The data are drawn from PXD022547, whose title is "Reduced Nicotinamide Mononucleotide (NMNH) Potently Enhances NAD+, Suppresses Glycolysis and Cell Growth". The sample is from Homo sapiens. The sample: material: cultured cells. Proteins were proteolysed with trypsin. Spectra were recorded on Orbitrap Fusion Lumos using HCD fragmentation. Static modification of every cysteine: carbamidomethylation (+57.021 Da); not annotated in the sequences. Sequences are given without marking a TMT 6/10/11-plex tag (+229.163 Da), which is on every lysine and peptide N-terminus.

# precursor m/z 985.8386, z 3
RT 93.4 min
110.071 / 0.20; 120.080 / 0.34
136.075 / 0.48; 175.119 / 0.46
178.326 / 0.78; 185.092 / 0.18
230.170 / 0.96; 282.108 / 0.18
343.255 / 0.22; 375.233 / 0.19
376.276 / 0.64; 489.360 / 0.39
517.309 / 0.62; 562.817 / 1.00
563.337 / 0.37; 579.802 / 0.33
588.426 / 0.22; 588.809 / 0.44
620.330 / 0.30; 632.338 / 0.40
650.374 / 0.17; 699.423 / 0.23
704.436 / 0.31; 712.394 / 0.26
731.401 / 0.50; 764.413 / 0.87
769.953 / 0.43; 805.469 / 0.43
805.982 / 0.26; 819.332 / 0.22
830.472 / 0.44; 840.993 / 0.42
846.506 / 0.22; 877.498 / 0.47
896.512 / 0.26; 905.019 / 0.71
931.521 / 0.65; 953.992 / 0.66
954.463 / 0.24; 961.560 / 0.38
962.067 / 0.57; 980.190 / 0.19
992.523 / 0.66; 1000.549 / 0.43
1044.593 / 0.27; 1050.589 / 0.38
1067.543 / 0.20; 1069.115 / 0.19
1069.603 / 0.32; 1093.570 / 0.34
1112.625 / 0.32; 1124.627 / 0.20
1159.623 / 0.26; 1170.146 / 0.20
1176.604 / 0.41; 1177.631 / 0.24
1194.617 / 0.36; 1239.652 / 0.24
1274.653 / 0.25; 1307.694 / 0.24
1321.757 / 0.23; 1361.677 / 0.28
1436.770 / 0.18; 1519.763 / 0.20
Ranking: {"YGISNIDTTIEGTSDDLTVVDAASLR": 0.99}
Calculated mass: 2954.4923 Da; Error: +0.6 ppm; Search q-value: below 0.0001; From protein: Mitochondrial fission factor (MFF, Q9GZY8); Position in protein: 272-297
Peak identities: imm Y at 136.075; y1 at 175.119; intact tag at 230.170; y3 at 375.233; y5 at 517.309; b3 at 563.337; y6 at 632.338; b4 at 650.374; y7 at 731.401; b5 at 764.413; y8 at 830.472; b6 at 877.498; y9 at 931.521; b7 at 992.523; y10 at 1044.593; b8 at 1093.570; y11 at 1159.623; b9-18 at 1176.604; b9 at 1194.617; y12 at 1274.653; b10 at 1307.694; y13 at 1361.677; y15 at 1519.763